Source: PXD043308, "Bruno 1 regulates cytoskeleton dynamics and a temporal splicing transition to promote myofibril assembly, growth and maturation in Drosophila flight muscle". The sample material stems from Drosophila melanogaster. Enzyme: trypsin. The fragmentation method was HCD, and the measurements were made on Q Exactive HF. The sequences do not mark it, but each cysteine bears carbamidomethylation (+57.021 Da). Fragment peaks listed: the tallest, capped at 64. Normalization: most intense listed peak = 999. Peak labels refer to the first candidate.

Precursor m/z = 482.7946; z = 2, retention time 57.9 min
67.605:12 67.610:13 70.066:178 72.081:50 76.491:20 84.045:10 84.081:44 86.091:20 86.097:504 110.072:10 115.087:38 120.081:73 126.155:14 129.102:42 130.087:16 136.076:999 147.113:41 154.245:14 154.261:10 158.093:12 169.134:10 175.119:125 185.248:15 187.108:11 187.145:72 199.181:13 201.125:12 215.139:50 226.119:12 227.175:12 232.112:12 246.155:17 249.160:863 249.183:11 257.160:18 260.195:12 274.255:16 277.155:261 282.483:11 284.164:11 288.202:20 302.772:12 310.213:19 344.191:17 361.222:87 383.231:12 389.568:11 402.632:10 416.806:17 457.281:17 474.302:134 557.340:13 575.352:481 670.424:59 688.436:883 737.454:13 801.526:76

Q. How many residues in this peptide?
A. Number of residues: 8.

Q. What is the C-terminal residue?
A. Arginine (R)

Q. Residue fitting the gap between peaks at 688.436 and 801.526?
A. The residue matching the gap of 113.090 is leucine or isoleucine (L/I), residue mass 113.084.

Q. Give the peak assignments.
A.
imm. V	72.08
imm. L/I	86.10
imm. Y	136.08
y1-NH3	158.09
y1	175.12
int. SV	187.11
int. LT-CO	187.15
int. LL-CO	199.18
int. LS	201.13
int. LT	215.14
int. LL	227.18
a2	249.16
y2-NH3	257.16
b2	277.16
y3-NH3	344.19
y3	361.22
y4-NH3	457.28
y4	474.30
y5-H2O	557.34
y5	575.35
y6-H2O	670.42
y6	688.44
y7	801.53

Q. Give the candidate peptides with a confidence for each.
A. YLLTLSVR, probability 0.99